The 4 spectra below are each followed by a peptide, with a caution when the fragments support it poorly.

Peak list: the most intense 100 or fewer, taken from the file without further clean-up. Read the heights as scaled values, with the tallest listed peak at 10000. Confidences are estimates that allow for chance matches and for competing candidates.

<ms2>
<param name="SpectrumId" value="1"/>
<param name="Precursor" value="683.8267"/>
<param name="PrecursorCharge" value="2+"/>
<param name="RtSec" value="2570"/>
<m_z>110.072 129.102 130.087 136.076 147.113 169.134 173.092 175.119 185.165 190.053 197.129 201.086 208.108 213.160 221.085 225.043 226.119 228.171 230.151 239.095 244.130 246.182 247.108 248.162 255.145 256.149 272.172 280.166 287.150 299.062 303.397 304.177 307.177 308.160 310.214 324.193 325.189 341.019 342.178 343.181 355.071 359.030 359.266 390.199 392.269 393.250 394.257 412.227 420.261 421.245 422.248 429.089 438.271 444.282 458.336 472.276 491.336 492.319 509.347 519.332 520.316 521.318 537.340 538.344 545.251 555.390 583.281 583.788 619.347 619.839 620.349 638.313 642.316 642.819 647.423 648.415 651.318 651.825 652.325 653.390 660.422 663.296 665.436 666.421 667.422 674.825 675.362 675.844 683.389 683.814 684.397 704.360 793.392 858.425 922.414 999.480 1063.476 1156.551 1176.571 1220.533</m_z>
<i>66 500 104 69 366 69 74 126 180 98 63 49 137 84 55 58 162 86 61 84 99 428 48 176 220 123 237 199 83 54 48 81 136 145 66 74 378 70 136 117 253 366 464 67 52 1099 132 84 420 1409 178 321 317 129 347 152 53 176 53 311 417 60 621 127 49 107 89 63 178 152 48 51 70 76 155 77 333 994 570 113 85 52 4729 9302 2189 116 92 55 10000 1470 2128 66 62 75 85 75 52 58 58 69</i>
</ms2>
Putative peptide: FRPM(ox)DNLSGGEK
Chance of being right: 60%
Fragment assignments: 129.102 y1-H2O, 130.087 y1-NH3, 147.113 y1, 287.150 b2-NH3, 304.177 b2, 390.199 y4, 651.825 parent-CH4SO^2, 652.325 parent-CH4SO^2+i, 663.296 b5, 674.825 parent-H2O^2, 704.360 y7, 999.480 y10-CH4SO, 1063.476 y10, 1220.533 b11

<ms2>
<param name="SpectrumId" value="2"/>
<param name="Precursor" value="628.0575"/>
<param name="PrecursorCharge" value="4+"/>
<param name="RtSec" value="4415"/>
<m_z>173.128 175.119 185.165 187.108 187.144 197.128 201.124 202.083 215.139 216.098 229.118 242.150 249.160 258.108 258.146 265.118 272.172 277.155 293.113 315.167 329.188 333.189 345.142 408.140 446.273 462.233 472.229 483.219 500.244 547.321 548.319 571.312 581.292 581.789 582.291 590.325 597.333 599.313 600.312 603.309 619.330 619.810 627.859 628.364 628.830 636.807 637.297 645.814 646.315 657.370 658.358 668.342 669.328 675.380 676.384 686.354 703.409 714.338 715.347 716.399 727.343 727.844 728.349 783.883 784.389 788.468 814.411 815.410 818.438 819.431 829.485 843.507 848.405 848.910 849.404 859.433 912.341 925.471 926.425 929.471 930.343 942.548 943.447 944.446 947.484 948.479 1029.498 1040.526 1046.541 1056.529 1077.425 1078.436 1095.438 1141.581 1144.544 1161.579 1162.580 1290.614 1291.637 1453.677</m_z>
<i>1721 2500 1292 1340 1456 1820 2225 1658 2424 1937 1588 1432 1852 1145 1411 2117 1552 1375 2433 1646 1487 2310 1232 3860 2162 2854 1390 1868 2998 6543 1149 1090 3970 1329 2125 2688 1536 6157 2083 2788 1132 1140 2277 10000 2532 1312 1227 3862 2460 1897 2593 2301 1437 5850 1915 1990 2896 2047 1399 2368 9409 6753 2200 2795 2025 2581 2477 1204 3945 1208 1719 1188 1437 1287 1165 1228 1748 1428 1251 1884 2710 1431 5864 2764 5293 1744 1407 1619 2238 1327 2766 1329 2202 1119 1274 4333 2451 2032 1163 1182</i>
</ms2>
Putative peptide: KQENVSQEIYEDVEDLKNNSK
Chance of being right: 99%
Molecular formula: C105H169N29O42 | Precursor mass error: +1.2 ppm | Cleavages seen: 14 of 20 | Protein: Cilia- and flagella-associated protein 97 (CFAP97, Q9P2B7)
Fragment assignments: 187.108 internal VS, 201.124 internal VE-CO, 202.083 internal NS, 216.098 internal SQ, 229.118 internal VE, 249.160 internal IY-CO, 258.108 internal QE, 265.118 internal YE-CO, 277.155 internal IY, 293.113 internal YE, 315.167 internal VSQ, 345.142 internal SQE, 408.140 internal YED, 462.233 y4, 472.229 b8^2, 483.219 b4-NH3, 500.244 b4, 581.292 y10^2, 581.789 y10^2+i, 590.325 y5, 599.313 b5, 600.312 b5+i, 636.807 y11-H2O^2, 637.297 y11-NH3^2, 645.814 y11^2, 646.315 y11^2+i, 668.342 b6-H2O, 669.328 b6-NH3, 686.354 b6, 703.409 y6, 727.343 y12^2, 727.844 y12^2+i, 728.349 y12^2+2i, 783.883 y13^2, 784.389 y13^2+i, 814.411 b7, 815.410 b7+i, 818.438 y7, 848.405 y14^2, 848.910 y14^2+i, 849.404 y14^2+2i, 926.425 b8-NH3, 929.471 y8-H2O, 943.447 b8, 944.446 b8+i, 947.484 y8, 948.479 y8+i, 1046.541 y9, 1056.529 b9, 1144.544 y10-NH3, 1161.579 y10, 1162.580 y10+i, 1290.614 y11, 1453.677 y12

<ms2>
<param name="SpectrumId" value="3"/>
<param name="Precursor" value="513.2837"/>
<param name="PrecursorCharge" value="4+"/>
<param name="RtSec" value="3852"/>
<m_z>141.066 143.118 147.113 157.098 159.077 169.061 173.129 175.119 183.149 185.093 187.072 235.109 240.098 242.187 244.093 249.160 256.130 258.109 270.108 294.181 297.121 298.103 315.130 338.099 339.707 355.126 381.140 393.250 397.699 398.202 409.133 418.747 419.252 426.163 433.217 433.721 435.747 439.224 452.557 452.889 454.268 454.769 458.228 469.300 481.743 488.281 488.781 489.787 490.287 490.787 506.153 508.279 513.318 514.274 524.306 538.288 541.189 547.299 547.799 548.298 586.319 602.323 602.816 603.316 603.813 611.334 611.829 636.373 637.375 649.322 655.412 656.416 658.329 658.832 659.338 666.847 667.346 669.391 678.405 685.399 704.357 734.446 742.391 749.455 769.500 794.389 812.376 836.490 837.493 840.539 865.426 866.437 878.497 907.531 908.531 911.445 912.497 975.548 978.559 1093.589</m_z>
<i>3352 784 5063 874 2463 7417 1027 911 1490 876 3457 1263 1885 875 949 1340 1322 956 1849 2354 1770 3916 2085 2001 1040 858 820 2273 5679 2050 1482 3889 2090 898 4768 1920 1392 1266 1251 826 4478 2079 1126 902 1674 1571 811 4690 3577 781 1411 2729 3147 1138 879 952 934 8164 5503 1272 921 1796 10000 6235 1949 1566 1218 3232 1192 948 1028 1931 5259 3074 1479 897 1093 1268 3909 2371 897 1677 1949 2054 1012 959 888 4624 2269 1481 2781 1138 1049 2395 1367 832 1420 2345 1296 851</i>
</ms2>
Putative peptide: RGHVTQDAPIPGSPLYTIK
Chance of being right: 90%
Molecular formula: C92H148N26O27 | Precursor mass error: +2.4 ppm | Cleavages seen: 8 of 18 | Protein: 116 kDa U5 small nuclear ribonucleoprotein component (EFTUD2, Q15029)
Fragment assignments: 147.113 y1, 242.187 y2-H2O, 397.699 b7^2, 398.202 b7^2+i, 433.217 b8^2, 433.721 b8^2+i, 481.743 b9^2, 488.281 y9^2, 488.781 y9^2+i, 524.306 y4, 538.288 b10^2, 734.446 y6, 794.389 b7, 865.426 b8, 878.497 y8, 975.548 y9

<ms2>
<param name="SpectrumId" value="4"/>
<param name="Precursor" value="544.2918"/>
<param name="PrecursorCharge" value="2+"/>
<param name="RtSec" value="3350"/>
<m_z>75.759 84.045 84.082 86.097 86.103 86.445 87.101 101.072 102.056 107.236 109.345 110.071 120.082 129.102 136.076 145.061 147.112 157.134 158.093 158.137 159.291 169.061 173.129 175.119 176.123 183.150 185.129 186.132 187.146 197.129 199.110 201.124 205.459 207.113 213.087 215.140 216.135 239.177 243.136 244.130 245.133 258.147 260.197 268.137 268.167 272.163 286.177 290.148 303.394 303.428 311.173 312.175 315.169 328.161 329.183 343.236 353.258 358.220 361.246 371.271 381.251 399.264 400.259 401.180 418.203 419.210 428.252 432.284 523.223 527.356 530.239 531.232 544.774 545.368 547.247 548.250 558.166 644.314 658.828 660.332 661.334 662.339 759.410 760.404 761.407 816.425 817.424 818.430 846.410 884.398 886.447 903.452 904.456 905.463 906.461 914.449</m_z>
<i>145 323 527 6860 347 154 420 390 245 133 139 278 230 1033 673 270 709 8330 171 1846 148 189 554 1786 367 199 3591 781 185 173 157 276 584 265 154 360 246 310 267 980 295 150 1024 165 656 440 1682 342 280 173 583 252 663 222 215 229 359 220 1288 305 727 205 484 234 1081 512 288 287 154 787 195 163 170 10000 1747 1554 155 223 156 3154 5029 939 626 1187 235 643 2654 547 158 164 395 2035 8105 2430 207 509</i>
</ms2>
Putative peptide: ALSGVLEQDR
Chance of being right: 99%
Molecular formula: C45H78N14O17 | Precursor mass error: +1.9 ppm | Cleavages seen: 8 of 9 | Protein: HBS1-like protein (HBS1L, Q9Y450)
Fragment assignments: 84.045 immonium E-H2O, 86.097 immonium L/I, 87.101 immonium L/I+i, 101.072 immonium Q, 102.056 immonium E, 145.061 internal SG, 157.134 a2, 158.093 y1-NH3, 158.137 a2+i, 173.129 internal LS-CO, 175.119 y1, 176.123 y1+i, 185.129 b2, 186.132 b2+i, 201.124 internal LS, 215.140 internal LE-CO, 243.136 internal LE, 244.130 internal SGV, 245.133 internal SGV+i, 258.147 internal LSG, 272.163 b3, 290.148 y2, 311.173 b4-H2O, 312.175 b4-H2O+i, 329.183 b4, 400.259 a5, 401.180 y3-NH3, 418.203 y3, 419.210 y3+i, 428.252 b5, 547.247 y4, 660.332 y5, 759.410 y6, 816.425 y7, 903.452 y8

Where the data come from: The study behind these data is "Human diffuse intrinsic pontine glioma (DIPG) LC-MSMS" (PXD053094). Material from Homo sapiens was analysed. Sample conditions: material: anti-Flag immunoprecipitate from whole-cell lysate; extract: Flag affinity pull-down, SDS-PAGE gel bands. The peptides result from digestion with trypsin. Recorded with HCD fragmentation (instrument: Q Exactive HF).